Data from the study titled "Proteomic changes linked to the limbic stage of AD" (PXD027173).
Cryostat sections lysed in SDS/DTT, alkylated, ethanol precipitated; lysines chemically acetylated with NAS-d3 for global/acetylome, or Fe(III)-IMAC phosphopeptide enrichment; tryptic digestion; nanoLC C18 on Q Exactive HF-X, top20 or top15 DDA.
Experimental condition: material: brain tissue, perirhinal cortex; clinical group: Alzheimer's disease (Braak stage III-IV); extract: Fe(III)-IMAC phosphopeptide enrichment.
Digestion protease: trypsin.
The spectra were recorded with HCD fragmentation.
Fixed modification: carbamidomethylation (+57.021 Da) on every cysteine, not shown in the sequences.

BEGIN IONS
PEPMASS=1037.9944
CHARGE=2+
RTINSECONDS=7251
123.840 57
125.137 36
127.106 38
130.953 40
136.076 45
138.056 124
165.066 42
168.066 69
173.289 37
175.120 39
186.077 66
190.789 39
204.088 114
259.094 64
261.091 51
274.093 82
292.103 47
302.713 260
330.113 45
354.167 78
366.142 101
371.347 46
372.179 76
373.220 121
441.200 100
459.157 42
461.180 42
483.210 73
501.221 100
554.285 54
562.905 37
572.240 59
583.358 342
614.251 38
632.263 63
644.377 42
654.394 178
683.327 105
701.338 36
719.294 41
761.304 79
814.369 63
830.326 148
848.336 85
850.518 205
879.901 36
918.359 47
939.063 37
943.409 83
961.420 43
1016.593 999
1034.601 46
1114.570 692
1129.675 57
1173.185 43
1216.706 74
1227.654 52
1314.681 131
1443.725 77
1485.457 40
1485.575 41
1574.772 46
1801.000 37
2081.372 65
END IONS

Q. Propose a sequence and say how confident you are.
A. EELEMESIPS(ph)PVAPLPTR, probability 99%

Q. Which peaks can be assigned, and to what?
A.
mz,ion
175.120,y1
259.094,b2
261.091,EM internal
354.167,b3-H2O
372.179,b3
373.220,y3
461.180,PS(ph)PV internal
483.210,b4-H2O
501.221,b4
583.358,y5
614.251,b5-H2O
632.263,b5
654.394,y6
761.304,b6
830.326,b7-H2O
848.336,b7
850.518,y8
943.409,b8-H2O
961.420,b8
1016.593,y10-H3PO4
1114.570,y10
1129.675,y11-H3PO4
1216.706,y12-H3PO4
1227.654,y11
1314.681,y12
1443.725,y13
1574.772,y14

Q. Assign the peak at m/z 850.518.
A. The peak at m/z 850.518 is y8: the last 8 residues (PVAPLPTR), charge 1+.

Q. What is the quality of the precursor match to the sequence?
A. Compared with the calculated m/z (1037.9920), the error amounts to +2.3 ppm.

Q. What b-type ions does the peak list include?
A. b2, b3, b4, b5, b6, b7 and b8.